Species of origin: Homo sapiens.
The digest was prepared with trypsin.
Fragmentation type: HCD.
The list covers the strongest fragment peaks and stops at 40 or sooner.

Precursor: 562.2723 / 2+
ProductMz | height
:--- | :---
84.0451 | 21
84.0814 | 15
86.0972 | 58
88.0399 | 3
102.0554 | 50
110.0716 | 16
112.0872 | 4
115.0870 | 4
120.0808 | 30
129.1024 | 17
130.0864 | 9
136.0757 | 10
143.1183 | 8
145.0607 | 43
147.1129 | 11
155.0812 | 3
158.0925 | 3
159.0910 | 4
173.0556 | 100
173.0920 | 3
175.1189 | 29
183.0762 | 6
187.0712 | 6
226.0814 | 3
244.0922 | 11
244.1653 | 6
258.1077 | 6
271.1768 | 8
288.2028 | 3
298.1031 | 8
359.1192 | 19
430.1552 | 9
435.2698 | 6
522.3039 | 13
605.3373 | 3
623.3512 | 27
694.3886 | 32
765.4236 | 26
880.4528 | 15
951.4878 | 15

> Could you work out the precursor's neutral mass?
1122.530 Da, from (m/z − 1.00728) × 2.

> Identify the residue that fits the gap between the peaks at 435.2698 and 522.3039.
Gap 87.0341: serine (S), residue mass 87.0320.

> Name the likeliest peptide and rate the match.
[Carbamyl]-EADAATSFLR
How sure: 99%

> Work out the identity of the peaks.
84.0451 imm E-H2O
86.0972 imm L/I
88.0399 imm D
102.0554 imm E
112.0872 imm R-NH3
120.0808 imm F
145.0607 a1
155.0812 AT-H2O internal
158.0925 y1-NH3
173.0556 b1
173.0920 AT internal
175.1189 y1
187.0712 AD internal
226.0814 b2-H2O
244.0922 b2
258.1077 ADA internal
271.1768 y2-NH3
288.2028 y2
359.1192 b3
430.1552 b4
435.2698 y3
522.3039 y4
605.3373 y5-H2O
623.3512 y5
694.3886 y6
765.4236 y7
880.4528 y8
951.4878 y9

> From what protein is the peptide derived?
Ankyrin-1 (ANK1, P16157), residues 9 to 18.

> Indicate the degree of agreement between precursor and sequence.
The calculated value is m/z 562.2726, and the resulting error is -0.4 ppm.

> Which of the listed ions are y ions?
y1, y2, y3, y4, y5, y6, y7, y8 and y9.

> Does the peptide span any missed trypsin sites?
None present.